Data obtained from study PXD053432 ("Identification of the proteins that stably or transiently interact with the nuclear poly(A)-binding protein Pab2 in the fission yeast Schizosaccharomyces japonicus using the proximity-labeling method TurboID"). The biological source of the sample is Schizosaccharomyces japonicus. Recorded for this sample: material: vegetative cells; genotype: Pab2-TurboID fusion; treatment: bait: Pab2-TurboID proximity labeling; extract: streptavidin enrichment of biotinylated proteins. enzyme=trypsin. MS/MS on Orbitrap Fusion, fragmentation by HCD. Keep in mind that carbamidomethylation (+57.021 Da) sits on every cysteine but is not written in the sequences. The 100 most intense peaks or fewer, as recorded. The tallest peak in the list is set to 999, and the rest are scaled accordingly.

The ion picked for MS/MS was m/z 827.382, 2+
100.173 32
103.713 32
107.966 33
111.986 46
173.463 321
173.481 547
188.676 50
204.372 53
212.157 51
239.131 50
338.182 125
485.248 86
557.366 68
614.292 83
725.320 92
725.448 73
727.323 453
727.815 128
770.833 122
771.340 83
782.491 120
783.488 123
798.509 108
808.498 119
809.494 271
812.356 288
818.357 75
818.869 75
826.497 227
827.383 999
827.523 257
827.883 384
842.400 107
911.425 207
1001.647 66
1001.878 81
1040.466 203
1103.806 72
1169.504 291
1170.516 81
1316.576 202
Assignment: LSHFEEVSGSMTSSR (99%)
Mods: none
Monoisotopic mass: 1652.7464 Da
Matched intensity: 56%
Source protein: Zinc finger protein Cps3 (cps3, B6JY76)
Identified fragments:
* 338.182 = b3
* 485.248 = b4
* 614.292 = b5
* 725.320 = y7
* 727.323 = y13++
* 770.833 = y14++
* 771.340 = y14++ isotope
* 812.356 = y8
* 818.869 = parent-NH3++
* 827.383 = parent++
* 827.883 = parent++ isotope
* 842.400 = b7
* 911.425 = y9
* 1040.466 = y10
* 1169.504 = y11
* 1170.516 = y11 isotope
* 1316.576 = y12